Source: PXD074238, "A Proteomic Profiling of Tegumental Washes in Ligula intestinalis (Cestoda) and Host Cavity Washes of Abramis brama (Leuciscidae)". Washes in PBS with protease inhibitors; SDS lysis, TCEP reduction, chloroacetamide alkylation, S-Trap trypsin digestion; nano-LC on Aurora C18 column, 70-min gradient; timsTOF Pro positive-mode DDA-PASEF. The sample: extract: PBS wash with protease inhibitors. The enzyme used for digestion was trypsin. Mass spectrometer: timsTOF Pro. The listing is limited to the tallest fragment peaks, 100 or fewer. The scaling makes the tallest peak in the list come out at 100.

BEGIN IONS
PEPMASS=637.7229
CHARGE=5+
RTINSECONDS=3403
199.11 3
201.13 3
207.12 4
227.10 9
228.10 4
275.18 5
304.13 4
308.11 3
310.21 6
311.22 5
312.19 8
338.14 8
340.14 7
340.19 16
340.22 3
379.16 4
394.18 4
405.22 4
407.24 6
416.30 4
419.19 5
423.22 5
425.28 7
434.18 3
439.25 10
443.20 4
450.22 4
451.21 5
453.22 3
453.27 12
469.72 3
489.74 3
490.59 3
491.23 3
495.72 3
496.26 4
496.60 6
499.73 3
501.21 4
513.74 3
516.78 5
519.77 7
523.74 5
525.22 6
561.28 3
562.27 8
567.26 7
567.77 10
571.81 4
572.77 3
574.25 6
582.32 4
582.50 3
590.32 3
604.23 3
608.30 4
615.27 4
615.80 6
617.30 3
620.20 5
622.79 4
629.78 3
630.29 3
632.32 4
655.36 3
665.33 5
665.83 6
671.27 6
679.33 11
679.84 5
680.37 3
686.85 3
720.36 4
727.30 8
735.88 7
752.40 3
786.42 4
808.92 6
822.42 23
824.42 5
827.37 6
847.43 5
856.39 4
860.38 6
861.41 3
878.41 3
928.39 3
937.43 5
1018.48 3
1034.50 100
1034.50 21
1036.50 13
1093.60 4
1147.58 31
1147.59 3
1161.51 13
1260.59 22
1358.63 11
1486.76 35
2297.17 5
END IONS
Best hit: YASIC(+57.02)QMHGIVPIVEPEILPDGD(-18.01)HDLKR
Probability: 0.20
Close rivals: YASIC(+57.02)QMHGIVPIVEPEILPDGDHD(-18.01)LKR, probability 0.20
The fragments leave the site open.
Fragment annotation (first sequence): y3 (416.30), y7 (822.42), y9 (1034.50), y10 (1147.58), y13 (1486.76), y13^3 (496.26), b10 (1161.51), b11 (1260.59), b12^2 (679.33), b13^2 (735.88), y12-NH3^2 (686.85), b3-H2O (304.13), PEI internal (340.19), HGIV internal (407.24), PIVE internal (439.25), PEIL internal (453.27)